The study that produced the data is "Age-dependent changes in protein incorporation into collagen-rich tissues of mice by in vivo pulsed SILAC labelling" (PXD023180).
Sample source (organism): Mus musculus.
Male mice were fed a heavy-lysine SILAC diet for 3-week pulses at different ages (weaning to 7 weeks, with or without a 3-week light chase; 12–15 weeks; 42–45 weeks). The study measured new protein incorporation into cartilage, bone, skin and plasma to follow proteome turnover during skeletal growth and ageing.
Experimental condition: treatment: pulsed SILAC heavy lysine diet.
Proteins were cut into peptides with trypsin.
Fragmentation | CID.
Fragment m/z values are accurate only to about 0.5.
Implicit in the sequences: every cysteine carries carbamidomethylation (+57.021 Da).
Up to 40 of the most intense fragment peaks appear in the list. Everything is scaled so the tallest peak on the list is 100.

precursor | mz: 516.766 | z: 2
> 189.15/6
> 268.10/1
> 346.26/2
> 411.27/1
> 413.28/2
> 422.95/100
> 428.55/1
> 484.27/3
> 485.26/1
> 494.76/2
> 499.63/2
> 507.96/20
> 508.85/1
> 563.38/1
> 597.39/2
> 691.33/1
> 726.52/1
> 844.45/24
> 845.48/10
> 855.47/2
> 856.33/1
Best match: STPFFNWK(+6.02)
Est. probability: 35%
Measured neutral mass: 1031.517 Da
Ion assignments:
mz,ion
422.95,y6++
844.45,y6
507.96,p-H2O++
845.48,y6 iso1
189.15,b2